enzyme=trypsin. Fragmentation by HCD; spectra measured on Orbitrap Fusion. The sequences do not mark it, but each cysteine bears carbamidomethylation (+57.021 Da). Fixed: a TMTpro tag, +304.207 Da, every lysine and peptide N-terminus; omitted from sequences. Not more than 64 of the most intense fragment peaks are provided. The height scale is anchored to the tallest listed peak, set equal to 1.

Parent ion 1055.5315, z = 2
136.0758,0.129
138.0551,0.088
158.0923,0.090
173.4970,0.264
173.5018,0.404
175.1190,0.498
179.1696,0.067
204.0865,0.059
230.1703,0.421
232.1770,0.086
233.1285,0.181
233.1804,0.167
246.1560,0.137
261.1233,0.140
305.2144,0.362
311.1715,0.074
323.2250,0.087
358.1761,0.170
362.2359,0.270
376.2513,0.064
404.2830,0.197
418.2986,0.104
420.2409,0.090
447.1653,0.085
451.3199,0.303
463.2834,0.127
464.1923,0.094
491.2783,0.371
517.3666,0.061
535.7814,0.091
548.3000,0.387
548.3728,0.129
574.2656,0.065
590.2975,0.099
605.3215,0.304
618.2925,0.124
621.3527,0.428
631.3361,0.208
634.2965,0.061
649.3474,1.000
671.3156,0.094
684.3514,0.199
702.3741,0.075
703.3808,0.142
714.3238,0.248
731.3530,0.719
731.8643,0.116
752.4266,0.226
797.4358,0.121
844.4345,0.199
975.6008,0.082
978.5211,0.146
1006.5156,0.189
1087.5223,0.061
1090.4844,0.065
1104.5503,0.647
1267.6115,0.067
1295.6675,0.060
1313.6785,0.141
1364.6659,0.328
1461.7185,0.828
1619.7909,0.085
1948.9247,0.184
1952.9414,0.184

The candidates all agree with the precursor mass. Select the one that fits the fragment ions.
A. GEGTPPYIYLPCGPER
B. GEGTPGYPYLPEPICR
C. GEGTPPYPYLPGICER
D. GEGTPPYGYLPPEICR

C = GEGTPPYPYLPGICER. The counts of b and y ions that match are 12 for A, 9 for B, 15 for C and 12 for D.

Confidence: confident, 99%
Ions assigned: 649.35 = b4, 1461.72 = y12, 731.35 = y6, 1104.55 = y9, 175.12 = y1, 621.35 = a4, 548.30 = b3, 491.28 = b2, 305.21 = tag ion, 1364.67 = y11, 362.24 = b1, 714.32 = y6-NH3, 631.34 = b4-H2O, 844.43 = y7, 1006.52 = b7, 233.13 = int. PY-CO, 358.18 = int. PPY, 978.52 = a7, 261.12 = int. PY, 136.08 = Imm-Y, 463.28 = a2, 618.29 = int. PPYPY, 464.19 = y3, 158.09 = y1-NH3, 447.17 = y3-NH3, 1619.79 = y14, 1267.61 = y10, 1087.52 = y9-NH3, 634.30 = y5